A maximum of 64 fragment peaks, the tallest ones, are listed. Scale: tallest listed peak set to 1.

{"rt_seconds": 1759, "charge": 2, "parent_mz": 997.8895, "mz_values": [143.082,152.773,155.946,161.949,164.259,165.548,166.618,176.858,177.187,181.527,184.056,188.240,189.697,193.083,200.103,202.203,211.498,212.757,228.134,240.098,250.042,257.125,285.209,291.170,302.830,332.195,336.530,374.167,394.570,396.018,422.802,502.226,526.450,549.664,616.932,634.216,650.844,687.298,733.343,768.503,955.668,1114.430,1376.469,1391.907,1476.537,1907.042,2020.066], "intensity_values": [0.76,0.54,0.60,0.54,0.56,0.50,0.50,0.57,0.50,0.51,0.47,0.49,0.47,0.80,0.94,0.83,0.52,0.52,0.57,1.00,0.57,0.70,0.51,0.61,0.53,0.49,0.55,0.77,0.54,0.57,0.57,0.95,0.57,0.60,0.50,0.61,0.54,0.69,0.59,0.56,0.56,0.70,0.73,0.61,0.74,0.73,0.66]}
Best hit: AAEEM(ox)M(ox)NDAHDEVQQASS (about even, 60%)
Annotated peaks:
- 502.226: y5-H2O
- 193.083: y2
- 374.167: y4-H2O
- 143.082: b2
- 1376.469: b12

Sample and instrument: Proteins were proteolysed with trypsin. Spectra from Q Exactive.